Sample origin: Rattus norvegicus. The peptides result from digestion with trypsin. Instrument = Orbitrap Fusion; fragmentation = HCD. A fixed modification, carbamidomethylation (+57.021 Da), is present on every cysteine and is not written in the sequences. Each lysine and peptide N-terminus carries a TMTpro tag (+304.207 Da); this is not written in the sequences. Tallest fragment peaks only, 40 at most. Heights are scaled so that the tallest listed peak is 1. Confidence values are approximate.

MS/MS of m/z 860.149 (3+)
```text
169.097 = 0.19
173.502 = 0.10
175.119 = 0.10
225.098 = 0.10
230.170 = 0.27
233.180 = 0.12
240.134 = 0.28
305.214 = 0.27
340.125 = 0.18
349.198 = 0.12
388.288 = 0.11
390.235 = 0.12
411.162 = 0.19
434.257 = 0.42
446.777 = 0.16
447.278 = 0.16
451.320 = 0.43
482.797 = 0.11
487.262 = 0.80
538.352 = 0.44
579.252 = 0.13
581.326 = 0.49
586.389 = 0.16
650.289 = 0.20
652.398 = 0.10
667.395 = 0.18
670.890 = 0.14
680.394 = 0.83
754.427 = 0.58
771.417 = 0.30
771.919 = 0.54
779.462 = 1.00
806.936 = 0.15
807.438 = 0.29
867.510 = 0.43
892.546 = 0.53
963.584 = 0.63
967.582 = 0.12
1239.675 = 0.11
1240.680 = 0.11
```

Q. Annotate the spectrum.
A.
169.097: internal AP
225.098: internal HS
240.134: internal APA
305.214: intact tag
340.125: internal HSD
411.162: internal AHSD
434.257: b1
451.320: y1
538.352: y2
579.252: internal PAAHSD
581.326: b2
652.398: a3
667.395: y3
680.394: b3
754.427: y4
771.417: b12++
771.919: b12++ isotope
779.462: b4
806.936: b13++
807.438: b13++ isotope
867.510: y5
892.546: b5
963.584: b6
1239.675: y9
1240.680: y9 isotope

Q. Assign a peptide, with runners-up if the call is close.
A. EFVVIAPAAHSDAVLSESK
Conf.: confident

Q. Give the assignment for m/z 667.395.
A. The signal at m/z 667.395 is annotated y3: the last 3 residues (ESK), charge 1+.

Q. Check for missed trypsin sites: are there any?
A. No.